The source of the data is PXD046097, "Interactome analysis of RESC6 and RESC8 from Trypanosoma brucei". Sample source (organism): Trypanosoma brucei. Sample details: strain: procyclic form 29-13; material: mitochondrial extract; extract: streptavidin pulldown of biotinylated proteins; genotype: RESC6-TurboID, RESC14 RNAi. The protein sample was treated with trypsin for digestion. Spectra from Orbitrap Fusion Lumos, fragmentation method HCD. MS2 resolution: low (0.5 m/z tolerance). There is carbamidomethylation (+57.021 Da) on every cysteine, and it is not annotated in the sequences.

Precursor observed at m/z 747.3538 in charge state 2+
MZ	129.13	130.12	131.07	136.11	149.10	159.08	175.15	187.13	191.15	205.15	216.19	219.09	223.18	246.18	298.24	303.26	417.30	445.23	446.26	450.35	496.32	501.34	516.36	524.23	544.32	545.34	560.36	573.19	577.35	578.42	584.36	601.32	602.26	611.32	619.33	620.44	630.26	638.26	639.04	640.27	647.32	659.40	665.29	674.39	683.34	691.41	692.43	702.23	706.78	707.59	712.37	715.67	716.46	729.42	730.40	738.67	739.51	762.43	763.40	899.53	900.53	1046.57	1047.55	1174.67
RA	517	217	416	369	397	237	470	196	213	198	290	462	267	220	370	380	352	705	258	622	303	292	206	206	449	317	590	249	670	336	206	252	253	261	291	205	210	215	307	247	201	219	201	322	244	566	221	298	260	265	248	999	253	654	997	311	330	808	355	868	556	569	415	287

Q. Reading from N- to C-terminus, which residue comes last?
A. Arginine (R).

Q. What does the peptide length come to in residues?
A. 13 residues long.

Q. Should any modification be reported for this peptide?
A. Yes. Modification(s): oxidation on M1.

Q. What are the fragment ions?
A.
ion	m/z
y(1)	175.15
y(2)	246.18
y(5)	577.35
y(6)	691.41
y(7)	762.43
y(8)	899.53
y(8)^2+	450.35
y(9)	1046.57
y(10)	1174.67
y(11)^2+	638.26
b(2)	219.09
a(2)	191.15
prec-H2O^2+	738.67
y(5) isotope	578.42
y(6) isotope	692.43
y(7) isotope	763.40
y(8) isotope	900.53
y(9) isotope	1047.55

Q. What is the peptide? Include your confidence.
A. M(+15.99)ATQFHANPFSAR
How sure: almost certain

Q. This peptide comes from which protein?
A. NADH dehydrogenase [ubiquinone] 1 alpha subcomplex assembly factor 3 (Tb11.01.1500, Q383V4), residues 238 to 250.

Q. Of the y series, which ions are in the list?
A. y1, y2, y5, y6, y7, y8, y9, y10 and y11.